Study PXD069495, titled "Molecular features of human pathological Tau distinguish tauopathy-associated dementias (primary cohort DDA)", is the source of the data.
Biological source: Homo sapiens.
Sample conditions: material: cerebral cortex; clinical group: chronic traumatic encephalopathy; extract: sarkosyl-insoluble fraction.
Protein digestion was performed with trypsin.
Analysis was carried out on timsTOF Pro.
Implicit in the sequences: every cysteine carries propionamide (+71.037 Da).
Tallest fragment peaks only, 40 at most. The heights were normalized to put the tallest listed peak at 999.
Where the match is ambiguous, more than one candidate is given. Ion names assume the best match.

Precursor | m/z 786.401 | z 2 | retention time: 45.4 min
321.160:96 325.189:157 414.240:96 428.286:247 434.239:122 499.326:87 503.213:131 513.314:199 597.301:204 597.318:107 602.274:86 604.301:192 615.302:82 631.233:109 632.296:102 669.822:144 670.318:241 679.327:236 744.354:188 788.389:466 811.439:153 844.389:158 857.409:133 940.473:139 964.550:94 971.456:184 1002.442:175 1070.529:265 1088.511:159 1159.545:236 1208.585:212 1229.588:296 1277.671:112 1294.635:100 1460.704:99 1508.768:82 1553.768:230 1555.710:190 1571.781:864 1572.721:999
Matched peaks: 1571.781 precursor, 1229.588 y10, 670.318 y11-H2O++, 679.327 y11++, 597.301 y4, 844.389 b8-H2O, 325.189 b3-H2O, 811.439 y6, 940.473 y7, 434.239 y3, 632.296 b6, 321.160 y2, 414.240 b4, 615.302 y10++
Proposed peptide: ITQAAM[+15.9949]ETIYLCK - 99%
Mods: oxidation on M6; Cleavages seen: 8 of 12; Residues whose order the peaks leave open: I1-T2, A5-M6, T8-I9, C12-K13